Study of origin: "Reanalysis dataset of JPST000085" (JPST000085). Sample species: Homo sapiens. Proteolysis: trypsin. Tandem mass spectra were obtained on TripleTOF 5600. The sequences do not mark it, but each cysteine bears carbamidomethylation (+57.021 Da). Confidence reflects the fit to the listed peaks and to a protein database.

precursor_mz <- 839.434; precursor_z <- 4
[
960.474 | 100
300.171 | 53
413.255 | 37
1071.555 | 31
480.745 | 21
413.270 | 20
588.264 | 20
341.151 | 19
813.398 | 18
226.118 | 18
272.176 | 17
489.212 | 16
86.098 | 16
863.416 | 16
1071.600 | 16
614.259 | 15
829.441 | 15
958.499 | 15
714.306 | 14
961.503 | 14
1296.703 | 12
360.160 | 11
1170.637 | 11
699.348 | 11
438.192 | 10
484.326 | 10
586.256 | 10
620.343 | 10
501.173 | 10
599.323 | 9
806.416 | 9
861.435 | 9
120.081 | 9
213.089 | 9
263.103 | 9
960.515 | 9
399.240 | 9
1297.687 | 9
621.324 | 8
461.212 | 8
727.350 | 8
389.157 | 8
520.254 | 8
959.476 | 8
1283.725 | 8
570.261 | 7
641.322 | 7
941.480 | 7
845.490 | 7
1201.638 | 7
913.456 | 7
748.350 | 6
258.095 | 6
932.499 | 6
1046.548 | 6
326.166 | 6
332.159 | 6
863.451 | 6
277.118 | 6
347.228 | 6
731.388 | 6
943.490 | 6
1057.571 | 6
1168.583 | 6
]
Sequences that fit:
* IWLVPIDFDKLEIPQPDFEVPGADCLLSK, very likely
Mods: only the fixed ones
Elemental formula: C157H240N34O45S
Explained intensity: 43%
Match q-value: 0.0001
Protein: BEN domain-containing protein 3 (BEND3, Q5T5X7)
Residues: 529-557
Protein's organism: Homo sapiens
Neutral mass: 3353.707 Da
Stretches of unproven order: I1-W2, V4-V20, P21-G22, A23-D24, C25-L26, L27-K29
Peak annotations: 960.474 (y9); 300.171 (b2); 413.255 (b3); 480.745 (y9++); 588.264 (PIDFD internal); 226.118 (PGA internal); 272.176 (a2); 86.098 (L/I immonium); 614.259 (PGADCL internal); 714.306 (PQPDFE internal); 620.343 (y5); 501.173 (PGADC internal); 806.416 (y7); 120.081 (F immonium); 399.240 (WLV internal); 347.228 (y3)